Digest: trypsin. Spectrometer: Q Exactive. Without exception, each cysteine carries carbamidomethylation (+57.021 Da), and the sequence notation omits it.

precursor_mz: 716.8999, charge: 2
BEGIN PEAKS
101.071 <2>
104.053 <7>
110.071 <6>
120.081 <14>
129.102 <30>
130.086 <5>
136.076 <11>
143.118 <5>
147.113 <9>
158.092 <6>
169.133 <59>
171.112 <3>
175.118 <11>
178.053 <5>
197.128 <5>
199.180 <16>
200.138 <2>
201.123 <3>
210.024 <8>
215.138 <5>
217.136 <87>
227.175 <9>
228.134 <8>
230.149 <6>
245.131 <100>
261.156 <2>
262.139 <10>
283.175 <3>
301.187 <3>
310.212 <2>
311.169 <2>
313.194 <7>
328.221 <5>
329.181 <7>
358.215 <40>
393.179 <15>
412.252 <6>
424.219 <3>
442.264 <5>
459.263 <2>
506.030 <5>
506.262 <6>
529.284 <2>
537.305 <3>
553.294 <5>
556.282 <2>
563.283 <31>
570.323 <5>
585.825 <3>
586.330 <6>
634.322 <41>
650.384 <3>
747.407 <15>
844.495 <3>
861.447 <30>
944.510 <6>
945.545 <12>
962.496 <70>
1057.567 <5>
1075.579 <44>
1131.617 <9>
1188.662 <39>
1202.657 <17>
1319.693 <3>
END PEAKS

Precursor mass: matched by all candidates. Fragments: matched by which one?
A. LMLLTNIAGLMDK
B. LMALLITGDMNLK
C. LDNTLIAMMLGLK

A: LMLLTNIAGLMDK. b and y ions matched to peaks: 14 for A, 4 for B and 2 for C.

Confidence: 99%
Labelled peaks: {"147.113": "y1", "262.139": "y2", "393.179": "y3", "506.262": "y4", "563.283": "y5", "634.322": "y6", "747.407": "y7", "861.447": "y8", "962.496": "y9", "1075.579": "y10", "1188.662": "y11", "1319.693": "y12", "245.131": "b2", "358.215": "b3", "129.102": "y1-H2O", "130.086": "y1-NH3", "1057.567": "y10-H2O", "529.284": "y10-H2O^2+", "585.825": "y11-H2O^2+", "217.136": "a2", "143.118": "GL-CO internal", "171.112": "GL internal", "197.128": "LT-H2O internal", "199.180": "LL-CO internal", "200.138": "NI-CO internal", "215.138": "LT internal", "227.175": "LL internal", "228.134": "NI internal", "310.212": "LLT-H2O internal", "311.169": "LTN-H2O internal", "328.221": "LLT internal", "329.181": "LTN internal", "442.264": "LLTN internal", "459.263": "MLLT internal", "104.053": "imm. M"}